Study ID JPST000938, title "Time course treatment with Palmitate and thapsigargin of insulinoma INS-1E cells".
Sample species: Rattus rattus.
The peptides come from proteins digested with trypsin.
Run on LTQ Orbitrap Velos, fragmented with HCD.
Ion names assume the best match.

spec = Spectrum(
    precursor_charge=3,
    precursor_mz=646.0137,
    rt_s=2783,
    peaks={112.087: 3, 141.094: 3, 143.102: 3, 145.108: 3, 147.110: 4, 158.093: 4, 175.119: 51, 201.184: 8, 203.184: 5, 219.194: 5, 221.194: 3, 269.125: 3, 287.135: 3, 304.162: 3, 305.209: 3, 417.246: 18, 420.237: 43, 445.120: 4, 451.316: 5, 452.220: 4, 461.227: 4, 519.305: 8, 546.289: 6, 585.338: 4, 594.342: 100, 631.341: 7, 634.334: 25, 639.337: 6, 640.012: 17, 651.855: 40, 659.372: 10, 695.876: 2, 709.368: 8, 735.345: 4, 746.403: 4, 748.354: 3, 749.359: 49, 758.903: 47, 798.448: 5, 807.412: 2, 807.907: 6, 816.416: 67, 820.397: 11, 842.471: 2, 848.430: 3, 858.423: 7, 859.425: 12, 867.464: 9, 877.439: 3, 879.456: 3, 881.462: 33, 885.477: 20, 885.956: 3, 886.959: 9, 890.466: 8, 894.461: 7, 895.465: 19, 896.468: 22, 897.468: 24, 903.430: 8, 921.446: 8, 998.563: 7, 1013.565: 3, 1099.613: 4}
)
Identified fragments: 175.119 is y1 +R, 304.162 is y2 +E, 417.246 is y3 +L, 546.289 is y4 +E, 659.372 is y5 +L, 594.342 is y10²⁺, 651.855 is y11²⁺ +D, 709.368 is y12²⁺ +D, 758.903 is y13²⁺ +V, 420.237 is b1 +(itraq8)-D, 519.305 is b2 +V, 634.334 is b3 +D, 749.359 is b4 +D, 820.397 is b5 +A, 921.446 is b6 +T, 639.337 is b9²⁺ +LSR, 695.876 is b10²⁺ +L, 881.462 is b13²⁺ +ELE, 158.093 is y1-NH3, 287.135 is y2-NH3, 798.448 is y6-NH3, 885.477 is y7-NH3, 998.563 is y8-NH3, 1099.613 is y9-NH3, 585.338 is y10-H2O²⁺, 903.430 is b6-H2O, 640.012 is parent-H2O³⁺, 112.087 is immonium R-NH3, 305.209 is tag ion
Proposed peptide: (itraq8)-DVDDATLSRLELER [0.99]
Modifications: an iTRAQ 8-plex tag on the N-terminus
Formula: C74[13C]7H138N23[15N]O30
Monoisotopic mass: 1935.0216 Da
Precursor mass error: -1.2 ppm
Share of listed intensity explained: 66%
Cleavages seen: 11 of 13
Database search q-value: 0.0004
Measured neutral mass: 1935.019 Da
Residues the ladder does not order: L7-R9